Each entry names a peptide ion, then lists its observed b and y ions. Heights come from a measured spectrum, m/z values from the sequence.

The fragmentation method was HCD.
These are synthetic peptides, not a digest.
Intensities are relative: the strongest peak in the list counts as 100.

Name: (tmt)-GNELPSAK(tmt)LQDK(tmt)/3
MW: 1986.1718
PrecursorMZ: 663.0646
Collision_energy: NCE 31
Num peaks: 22
287.19 4 b_1
376.28 67 y_1
401.23 5 b_2
491.30 13 y_2
530.28 38 b_3
545.36 12 y_5^2+
580.87 9 y_6^2+
619.36 18 y_3
628.37 32 b_8^2+
643.36 38 b_4
672.92 65 y_8^2+
684.92 26 b_9^2+
729.46 29 y_9^2+
732.45 18 y_4
748.95 15 b_10^2+
793.98 9 y_10^2+
806.46 100 b_11^2+
827.45 4 b_6
851.00 9 y_11^2+
898.48 5 b_7
1089.70 3 y_5
1344.83 9 y_8

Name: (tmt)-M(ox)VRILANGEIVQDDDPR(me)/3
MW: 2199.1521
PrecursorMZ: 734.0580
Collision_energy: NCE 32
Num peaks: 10
189.13 5 y_1
286.19 100 y_2
615.35 4 b_9^2+
671.89 4 b_10^2+
721.42 3 b_11^2+
759.33 1 y_6
785.45 1 b_12^2+
842.97 2 b_13^2+
900.48 1 b_14^2+
957.99 20 b_15^2+

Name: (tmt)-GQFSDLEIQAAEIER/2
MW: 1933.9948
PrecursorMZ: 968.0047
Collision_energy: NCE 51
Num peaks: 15
175.12 100 y_1
287.19 77 b_1
304.16 13 y_2
415.25 61 b_2
417.25 15 y_3
562.32 16 b_3
617.33 3 y_5
649.35 10 b_4
688.36 2 y_6
764.38 99 b_5
877.46 15 b_6
929.51 1 y_8
1006.50 22 b_7
1119.59 1 b_8
1171.63 1 y_10

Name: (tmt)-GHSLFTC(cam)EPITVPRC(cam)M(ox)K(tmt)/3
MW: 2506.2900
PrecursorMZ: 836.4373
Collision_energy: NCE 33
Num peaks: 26
212.63 3 b_2^2+
256.14 14 b_3^2+
287.19 74 b_1
312.69 22 b_4^2+
376.28 53 y_1
386.22 14 b_5^2+
424.25 80 b_2
436.75 32 b_6^2+
511.28 100 b_3
516.76 4 b_7^2+
581.28 29 b_8^2+
624.37 88 b_4
629.81 21 b_9^2+
673.88 17 y_9^2+
683.34 12 y_3
686.35 5 b_10^2+
771.44 68 b_5
786.41 12 b_12^2+
872.48 71 b_6
912.99 7 b_14^2+
936.50 5 y_5
1032.51 16 b_7
1161.56 63 b_8
1371.69 7 b_10
1472.74 7 b_11
1571.81 13 b_12

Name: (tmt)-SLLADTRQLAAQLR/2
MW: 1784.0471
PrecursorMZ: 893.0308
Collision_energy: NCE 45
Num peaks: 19
175.12 100 y_1
288.20 12 y_2
317.20 88 b_1
430.29 69 b_2
487.30 10 y_4
493.80 8 b_7^2+
528.82 34 y_9^2+
543.37 46 b_3
558.34 19 y_5
614.41 26 b_4
649.89 6 b_10^2+
671.42 13 y_6
729.43 64 b_5
749.43 5 b_12^2+
799.48 22 y_7
830.48 9 b_6
986.58 9 b_7
1056.63 6 y_9
1610.94 5 b_13

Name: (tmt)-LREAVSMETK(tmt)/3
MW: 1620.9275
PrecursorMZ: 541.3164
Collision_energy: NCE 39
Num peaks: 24
250.18 9 b_2^2+
314.70 16 b_3^2+
343.25 8 b_1
350.22 16 b_4^2+
376.28 100 y_1
399.76 13 b_5^2+
443.27 31 b_6^2+
477.32 74 y_2
499.36 3 b_2
508.79 17 b_7^2+
573.31 33 b_8^2+
606.37 57 y_3
623.84 6 b_9^2+
640.35 3 y_9^2+
699.44 7 b_4
737.41 21 y_4
798.50 8 b_5
824.44 27 y_5
885.54 7 b_6
923.51 6 y_6
994.54 3 y_7
1016.58 3 b_7
1123.59 3 y_8
1145.62 5 b_8

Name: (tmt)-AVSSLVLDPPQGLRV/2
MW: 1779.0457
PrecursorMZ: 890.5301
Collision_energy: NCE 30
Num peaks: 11
301.21 4 b_1
400.28 5 b_2
487.31 2 b_3
574.34 3 b_4
669.40 1 y_6
687.42 6 b_5
766.46 100 y_7
786.49 7 b_6
881.48 1 y_8
899.58 3 b_7
1014.60 54 b_8

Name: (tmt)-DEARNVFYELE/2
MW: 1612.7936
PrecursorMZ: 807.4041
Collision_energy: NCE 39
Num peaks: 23
148.06 56 y_1
261.14 47 y_2
345.20 82 b_1
390.19 2 y_3
408.21 70 b_5^2+
457.75 40 b_6^2+
474.24 57 b_2
531.28 78 b_7^2+
535.27 4 y_8^2+
545.28 37 b_3
612.81 57 b_8^2+
677.34 100 b_9^2+
701.38 8 b_4
733.88 10 b_10^2+
799.39 23 y_6
815.42 7 b_5
914.49 6 b_6
1061.56 12 b_7
1069.53 3 y_8
1140.57 21 y_9
1224.62 5 b_8
1269.61 19 y_10
1353.66 9 b_9